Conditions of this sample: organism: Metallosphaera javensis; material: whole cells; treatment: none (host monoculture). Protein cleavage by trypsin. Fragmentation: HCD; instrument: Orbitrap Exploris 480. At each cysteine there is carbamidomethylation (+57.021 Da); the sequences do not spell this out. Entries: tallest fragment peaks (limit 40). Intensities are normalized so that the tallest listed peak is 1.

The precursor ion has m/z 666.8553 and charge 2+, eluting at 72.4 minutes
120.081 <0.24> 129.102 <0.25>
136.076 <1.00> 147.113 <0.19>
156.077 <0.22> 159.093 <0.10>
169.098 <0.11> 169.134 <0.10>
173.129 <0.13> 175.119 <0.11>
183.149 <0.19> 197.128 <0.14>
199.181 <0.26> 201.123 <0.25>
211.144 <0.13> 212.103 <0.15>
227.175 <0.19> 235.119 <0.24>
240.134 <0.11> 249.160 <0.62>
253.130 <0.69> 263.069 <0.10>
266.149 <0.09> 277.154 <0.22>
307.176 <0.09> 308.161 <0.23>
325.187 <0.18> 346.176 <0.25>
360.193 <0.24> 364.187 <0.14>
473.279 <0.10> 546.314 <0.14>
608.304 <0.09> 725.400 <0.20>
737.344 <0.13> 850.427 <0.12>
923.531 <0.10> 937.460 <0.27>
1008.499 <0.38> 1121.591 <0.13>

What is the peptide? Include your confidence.
YISLMPVYLPH - near certain

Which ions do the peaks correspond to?
y1+ = 156.077 | y2+ = 253.130 | y6+ = 725.400 | b2+ = 277.154 | b3+ = 364.187 | b5+ = 608.304 | y2-H2O+ = 235.119 | b3-H2O+ = 346.176 | a2+ = 249.160 | int PVY = 360.193 | int PVYL = 473.279 | imm. Y = 136.076

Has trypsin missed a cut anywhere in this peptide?
It has none.

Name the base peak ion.
Ion: imm. Y. m/z: 136.076. Corresponds to the immonium ion of tyrosine.

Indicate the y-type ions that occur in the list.
y1, y2 and y6.

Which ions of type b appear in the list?
b2, b3 and b5.